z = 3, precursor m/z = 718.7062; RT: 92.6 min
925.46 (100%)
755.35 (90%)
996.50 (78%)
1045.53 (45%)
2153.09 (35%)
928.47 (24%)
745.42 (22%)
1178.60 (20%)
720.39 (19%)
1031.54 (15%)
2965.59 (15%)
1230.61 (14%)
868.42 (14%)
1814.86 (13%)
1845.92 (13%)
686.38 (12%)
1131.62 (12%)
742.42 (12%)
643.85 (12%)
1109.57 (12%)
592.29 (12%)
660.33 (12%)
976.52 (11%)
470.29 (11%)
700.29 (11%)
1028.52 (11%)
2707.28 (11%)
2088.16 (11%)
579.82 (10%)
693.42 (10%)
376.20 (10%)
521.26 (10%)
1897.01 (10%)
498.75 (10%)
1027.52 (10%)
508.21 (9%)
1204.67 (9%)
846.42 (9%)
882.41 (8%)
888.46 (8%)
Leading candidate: SVNLEKASESLKGN(+0.98)M(+15.99)AAFLK (30%)
Matched peaks: 498.75 y9++; 643.85 b12++; 742.42 b7+; 868.42 y8+; 996.50 y9+; 1027.52 b10-H2O+; 1028.52 b10-H2O+ 13C; 1045.53 b10+

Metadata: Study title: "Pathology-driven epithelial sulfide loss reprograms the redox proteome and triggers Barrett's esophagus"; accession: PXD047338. The analysed material came from Homo sapiens. The sample: material: esophageal biopsy. The digesting enzyme was trypsin. Instrument for these spectra: timsTOF Pro 2.